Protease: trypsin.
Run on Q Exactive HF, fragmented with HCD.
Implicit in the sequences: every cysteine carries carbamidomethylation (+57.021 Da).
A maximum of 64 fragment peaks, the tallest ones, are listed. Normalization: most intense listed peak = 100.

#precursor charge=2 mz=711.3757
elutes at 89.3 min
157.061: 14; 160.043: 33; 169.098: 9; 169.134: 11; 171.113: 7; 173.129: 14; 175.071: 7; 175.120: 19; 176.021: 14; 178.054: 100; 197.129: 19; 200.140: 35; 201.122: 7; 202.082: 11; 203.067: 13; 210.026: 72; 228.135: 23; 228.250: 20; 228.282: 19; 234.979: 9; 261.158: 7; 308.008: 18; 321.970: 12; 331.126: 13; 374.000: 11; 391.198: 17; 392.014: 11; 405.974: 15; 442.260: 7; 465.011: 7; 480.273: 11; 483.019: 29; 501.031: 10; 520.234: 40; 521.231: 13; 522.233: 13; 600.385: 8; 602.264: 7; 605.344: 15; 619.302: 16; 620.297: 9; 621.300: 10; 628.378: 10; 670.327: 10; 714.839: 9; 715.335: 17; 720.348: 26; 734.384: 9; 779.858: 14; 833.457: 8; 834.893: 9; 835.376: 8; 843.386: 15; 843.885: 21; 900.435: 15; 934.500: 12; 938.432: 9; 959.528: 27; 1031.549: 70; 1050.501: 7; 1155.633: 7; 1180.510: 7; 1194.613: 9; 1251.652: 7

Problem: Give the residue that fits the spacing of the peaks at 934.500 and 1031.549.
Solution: With a residue mass of 97.053, proline (P) matches the gap of 97.049.

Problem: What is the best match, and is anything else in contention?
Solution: NLYPTVEFPVSR [0.99]

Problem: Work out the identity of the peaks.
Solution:
| m/z | ion |
|---|---|
| 175.120 | y1 |
| 200.140 | a2 |
| 228.135 | b2 |
| 391.198 | b3 |
| 605.344 | y5 |
| 734.384 | y6 |
| 833.457 | y7 |
| 934.500 | y8 |
| 1031.549 | y9 |
| 1194.613 | y10 |

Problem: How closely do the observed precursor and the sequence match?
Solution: Computed m/z 711.3748, giving +1.3 ppm error.

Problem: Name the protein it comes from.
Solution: Fatty acid synthase-like (LOC112467940, A0A6J1RIY3, Temnothorax curvispinosus), residues 145 to 156 (shared; other genes: 16).